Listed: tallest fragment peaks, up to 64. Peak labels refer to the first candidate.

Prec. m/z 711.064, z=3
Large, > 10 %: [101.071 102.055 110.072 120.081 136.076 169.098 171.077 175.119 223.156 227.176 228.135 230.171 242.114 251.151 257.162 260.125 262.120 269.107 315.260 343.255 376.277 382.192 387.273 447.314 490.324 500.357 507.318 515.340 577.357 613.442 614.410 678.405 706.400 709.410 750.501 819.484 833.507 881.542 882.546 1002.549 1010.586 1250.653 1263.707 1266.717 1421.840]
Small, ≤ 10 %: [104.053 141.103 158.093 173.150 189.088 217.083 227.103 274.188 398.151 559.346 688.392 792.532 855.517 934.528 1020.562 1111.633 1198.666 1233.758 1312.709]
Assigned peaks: 102.055 is Imm-E, 104.053 is Imm-M, 110.072 is Imm-H, 120.081 is Imm-F, 158.093 is y(1)-NH3+, 171.077 is int. ST-H2O, 175.119 is y(1)+, 189.088 is int. ST, 217.083 is int. SE, 223.156 is int. HL-CO, 227.176 is int. LI, 228.135 is int. LN, 230.171 is cleaved tag, 251.151 is int. HL, 257.162 is y(2)-NH3+, 269.107 is int. MH, 274.188 is y(2)+, 315.260 is a(1)+, 343.255 is b(1)+, 382.192 is int. MHL, 387.273 is y(3)+, 398.151 is int. EMH, 490.324 is b(2)+, 500.357 is y(4)+, 559.346 is b(3)-H2O+, 577.357 is b(3)+, 613.442 is y(5)+, 678.405 is a(4)+, 688.392 is b(4)-H2O+, 706.400 is b(4)+, 750.501 is y(6)+, 819.484 is b(5)+, 881.542 is y(7)+, 882.546 is y(7)+ isotope, 1002.549 is b(7)-H2O+, 1010.586 is y(8)+, 1020.562 is b(7)+, 1111.633 is y(9)+, 1198.666 is y(10)+, 1250.653 is b(9)+, 1312.709 is y(11)+
Call: (+229.16)-IFSELNSTEMHLIIVR, firm
Share of listed intensity explained: 71% | Bond coverage: 15 of 15 | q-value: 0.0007 | Protein: Coiled-coil and C2 domain-containing protein 1B (CC2D1B, Q5T0F9) | Precursor neutral mass: 2130.170 Da | Order not shown by the fragments: none

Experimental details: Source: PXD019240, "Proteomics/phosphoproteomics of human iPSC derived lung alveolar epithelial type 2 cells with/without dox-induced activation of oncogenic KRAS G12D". Sample from Homo sapiens. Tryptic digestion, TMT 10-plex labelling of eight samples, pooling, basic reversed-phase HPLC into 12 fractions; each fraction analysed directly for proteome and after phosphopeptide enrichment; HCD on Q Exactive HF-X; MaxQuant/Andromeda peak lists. Sample details: strain: iPSC line with NKX2-1 GFP and SFTPC tdTomato reporters; material: iPSC-derived alveolar epithelial type 2 cells; genotype: doxycycline-inducible KRAS G12D in AAVS1; extract: whole proteome; tmt mix: doxycycline vs vehicle. The proteins had been digested by trypsin. These spectra were measured on Q Exactive HF-X. Peaks come from MaxQuant's processed lists, in which most multiply charged fragments are given as 1+.